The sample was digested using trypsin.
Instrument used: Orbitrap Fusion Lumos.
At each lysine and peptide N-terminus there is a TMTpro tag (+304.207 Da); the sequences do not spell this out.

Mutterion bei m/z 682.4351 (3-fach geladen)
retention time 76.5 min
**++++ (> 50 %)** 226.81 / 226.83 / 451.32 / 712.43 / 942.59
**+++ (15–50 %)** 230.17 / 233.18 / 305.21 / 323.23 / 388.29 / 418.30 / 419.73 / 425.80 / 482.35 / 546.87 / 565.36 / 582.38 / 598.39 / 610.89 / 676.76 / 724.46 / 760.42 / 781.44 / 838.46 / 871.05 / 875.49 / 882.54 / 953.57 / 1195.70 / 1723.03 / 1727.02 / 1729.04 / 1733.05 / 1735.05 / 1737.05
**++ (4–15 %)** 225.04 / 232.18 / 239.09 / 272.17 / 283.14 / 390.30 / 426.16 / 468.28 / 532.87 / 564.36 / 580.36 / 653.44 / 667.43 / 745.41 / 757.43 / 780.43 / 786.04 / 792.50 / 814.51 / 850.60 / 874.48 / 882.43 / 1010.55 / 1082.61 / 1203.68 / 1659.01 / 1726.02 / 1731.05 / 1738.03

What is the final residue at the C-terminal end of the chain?
It is lysine (K).

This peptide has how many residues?
Its length is 10 residues.

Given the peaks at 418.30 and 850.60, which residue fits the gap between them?
A gap of 432.30 fits lysine (K) with a TMTpro tag, residue mass 432.30.

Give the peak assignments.
451.32 y1, 712.43 y3, 305.21 tag ion, 418.30 b1, 610.89 b6²⁺, 724.46 b8²⁺, 546.87 b4²⁺, 598.39 y2, 953.57 y6, 582.38 b5²⁺, 882.54 y5, 676.76 prec-NH3³⁺, 425.80 b2²⁺, 482.35 b3²⁺, 1195.70 y8, 1082.61 y7, 667.43 b7²⁺, 390.30 a1, 814.51 y9²⁺, 850.60 b2

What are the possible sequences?
* LKIEAGLNFK (prob. 99%)
Probably co-isolated: YVDVGATYYFNK, 3+, precursor 683.37. Ions: 565.36 y2, 781.44 b4, 838.46 b5, 875.49 y4, 1010.55 b7